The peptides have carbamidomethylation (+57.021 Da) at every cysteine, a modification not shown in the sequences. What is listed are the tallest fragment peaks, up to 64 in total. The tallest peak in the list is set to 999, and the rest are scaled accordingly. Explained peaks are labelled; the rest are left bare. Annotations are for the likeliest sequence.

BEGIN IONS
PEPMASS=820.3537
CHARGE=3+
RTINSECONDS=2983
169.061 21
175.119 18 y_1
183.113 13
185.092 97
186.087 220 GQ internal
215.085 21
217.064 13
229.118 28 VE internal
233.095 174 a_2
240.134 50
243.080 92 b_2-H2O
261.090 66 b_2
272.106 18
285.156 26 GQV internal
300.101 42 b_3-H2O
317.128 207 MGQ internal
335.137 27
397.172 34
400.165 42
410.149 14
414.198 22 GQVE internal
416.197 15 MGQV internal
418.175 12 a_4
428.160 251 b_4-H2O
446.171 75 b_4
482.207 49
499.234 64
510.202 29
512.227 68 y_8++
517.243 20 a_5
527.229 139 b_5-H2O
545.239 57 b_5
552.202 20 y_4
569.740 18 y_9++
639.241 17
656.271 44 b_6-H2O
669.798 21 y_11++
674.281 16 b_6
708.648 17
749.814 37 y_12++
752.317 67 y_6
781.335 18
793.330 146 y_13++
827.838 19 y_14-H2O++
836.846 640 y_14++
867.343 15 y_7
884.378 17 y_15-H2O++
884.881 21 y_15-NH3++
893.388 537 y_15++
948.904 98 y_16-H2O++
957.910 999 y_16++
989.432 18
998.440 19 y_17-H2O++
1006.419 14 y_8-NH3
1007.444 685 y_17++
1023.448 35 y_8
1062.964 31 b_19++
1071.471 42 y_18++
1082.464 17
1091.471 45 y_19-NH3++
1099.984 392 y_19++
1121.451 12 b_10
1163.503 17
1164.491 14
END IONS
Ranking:
* EMGQVEISSCTVDRDTVCGCR | 0.99
Elemental formula: C94H159N31O38S4
Theoretical neutral mass: 2458.0345 Da
Protein match: Tumor necrosis factor receptor superfamily member 1A (TNFRSF1A, P19438)
Protein positions: 108-128
Organism: Homo sapiens
Neutral mass: 2458.039 Da
Order not fixed by the main ion series: E1-M2, T11-V12, T16-V17, C18-G19

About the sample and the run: Material from Homo sapiens was analysed. Sample conditions: strain: A549; material: cells; treatment: TNF-alpha; extract: FLAG-TNF receptor complex pull-down, in-gel digestion; method: SILAC labelling; fraction: 6. Proteins were proteolysed with trypsin. Fragment ions were generated by HCD.